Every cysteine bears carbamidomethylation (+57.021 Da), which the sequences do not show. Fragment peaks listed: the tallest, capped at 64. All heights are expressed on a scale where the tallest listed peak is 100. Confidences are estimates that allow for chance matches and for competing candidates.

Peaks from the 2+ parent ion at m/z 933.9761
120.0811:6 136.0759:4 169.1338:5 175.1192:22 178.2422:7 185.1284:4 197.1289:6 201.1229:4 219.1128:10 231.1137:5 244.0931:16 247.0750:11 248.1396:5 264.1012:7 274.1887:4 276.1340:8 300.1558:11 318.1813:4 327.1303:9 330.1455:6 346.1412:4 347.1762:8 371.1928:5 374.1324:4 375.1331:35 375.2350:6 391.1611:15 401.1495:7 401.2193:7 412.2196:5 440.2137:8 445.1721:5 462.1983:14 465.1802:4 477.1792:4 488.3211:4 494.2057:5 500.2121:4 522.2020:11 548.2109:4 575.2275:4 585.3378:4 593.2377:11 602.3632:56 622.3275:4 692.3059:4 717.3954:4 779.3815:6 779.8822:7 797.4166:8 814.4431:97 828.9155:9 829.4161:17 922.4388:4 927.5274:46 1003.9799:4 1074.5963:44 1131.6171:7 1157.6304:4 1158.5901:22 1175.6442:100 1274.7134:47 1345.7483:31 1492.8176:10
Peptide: MDQFAVTFLPDNITVR 99%
PTMs: none
Molecular formula: C84H131N21O25S
Calculated monoisotopic mass: 1865.9346 Da
Error: +1.6 ppm
Share of listed intensity explained: 77%
Order not shown by the fragments: M1-D2
Annotation:
imm F 120.0811
y1 175.1192
int. VT 201.1229
int. FA 219.1128
int. DQ 244.0931
b2 247.0750
int. QF-CO 248.1396
y2 274.1887
int. QF 276.1340
int. FAV 318.1813
int. PDN 327.1303
b3 375.1331
y3 375.2350
int. DQF 391.1611
int. LPDN 440.2137
int. DQFA 462.1983
y4 488.3211
a4 494.2057
b4 522.2020
b5-H2O 575.2275
y5-NH3 585.3378
b5 593.2377
y5 602.3632
b6 692.3059
y6 717.3954
y7-NH3 797.4166
y7 814.4431
y8 927.5274
y9 1074.5963
y10-H2O 1157.6304
y10 1175.6442
y11 1274.7134
y12 1345.7483
y13 1492.8176

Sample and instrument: The sample comes from Moorella thermoacetica ATCC 39073. The sample: strain: ATCC 39073. Peptides were produced with trypsin as the protease. Acquisition: HCD on Orbitrap Fusion Lumos.